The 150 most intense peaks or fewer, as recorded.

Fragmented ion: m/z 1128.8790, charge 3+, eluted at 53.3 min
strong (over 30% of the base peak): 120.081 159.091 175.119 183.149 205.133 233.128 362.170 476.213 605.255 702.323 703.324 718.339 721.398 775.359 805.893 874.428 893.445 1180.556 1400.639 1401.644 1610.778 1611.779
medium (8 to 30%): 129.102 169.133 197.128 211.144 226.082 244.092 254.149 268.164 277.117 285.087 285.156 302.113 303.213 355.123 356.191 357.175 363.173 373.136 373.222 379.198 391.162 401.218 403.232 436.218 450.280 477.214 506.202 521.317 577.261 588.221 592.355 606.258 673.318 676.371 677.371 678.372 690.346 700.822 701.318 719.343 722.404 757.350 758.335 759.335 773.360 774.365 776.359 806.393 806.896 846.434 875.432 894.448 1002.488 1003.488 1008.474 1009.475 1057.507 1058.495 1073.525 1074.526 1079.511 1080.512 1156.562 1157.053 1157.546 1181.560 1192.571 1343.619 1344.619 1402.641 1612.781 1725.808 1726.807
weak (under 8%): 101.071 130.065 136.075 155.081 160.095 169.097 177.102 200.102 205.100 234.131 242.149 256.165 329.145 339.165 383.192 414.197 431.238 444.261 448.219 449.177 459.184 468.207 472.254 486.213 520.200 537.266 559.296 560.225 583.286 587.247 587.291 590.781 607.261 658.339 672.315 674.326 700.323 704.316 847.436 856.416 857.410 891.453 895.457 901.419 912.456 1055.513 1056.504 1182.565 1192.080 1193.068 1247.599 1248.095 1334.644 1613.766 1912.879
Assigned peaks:
mz,ion
175.12,y1 +R
303.21,y2 +K
450.28,y3 +F
521.32,y4 +A
592.36,y5 +A
721.40,y6 +E
893.45,y8 +GD
1008.47,y9 +D
1079.51,y10 +A
1180.56,y11 +T
590.78,y11++
1343.62,y12 +Y
672.32,y12++
1400.64,y13 +G
700.82,y13++
1610.78,y15 +PI
805.89,y15++
1725.81,y16 +D
1058.50,y19++ +GFW
1156.56,b11
244.09,int(ADG)
268.16,int(PLG)
285.16,int(GVQ)
339.17,int(NEL-H2O)
355.12,int(ENE-H2O)
356.19,int(GVQA)
357.18,int(NEL)
373.14,int(ENE)
383.19,int(DPIG)
391.16,int(FEN)
414.20,int(NELG)
449.18,int(FWD)
506.20,int(GFWD)
520.20,int(FENE)
101.07,imm Q
120.08,imm F
136.08,imm Y
159.09,imm W
160.10,imm W 13C
722.40,y6 13C
806.39,y15++ 13C
806.90,y15++ 13C2
894.45,y8 13C
895.46,y8 13C2
1009.48,y9 13C
1080.51,y10 13C
1181.56,y11 13C
1182.57,y11 13C2
1344.62,y12 13C
1401.64,y13 13C
1402.64,y13 13C2
1611.78,y15 13C
1612.78,y15 13C2
1726.81,y16 13C
First choice: AFENELGVQAPLGFWDPIGYTADGDEAAFKR
Conf.: 0.99
Could also be: nothing close
PTMs: none | Theoretical neutral mass: 3383.6099 Da | Error: +1.6 ppm | Bonds covered: 16 of 30 | Order taken from the database: A1-P11, G13-W15, P17-I18, G24-D25

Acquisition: The origin of the sample is Prorocentrum donghaiense. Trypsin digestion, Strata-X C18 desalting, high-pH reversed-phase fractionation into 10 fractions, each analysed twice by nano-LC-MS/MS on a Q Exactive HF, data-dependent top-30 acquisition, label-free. Experimental condition: material: cells (field phytoplankton); setting: coastal sea, dinoflagellate bloom area; extract: tryptic peptides, high-pH reversed-phase fraction. The protease used was trypsin. MS instrument: Q Exactive HF | fragmentation: HCD.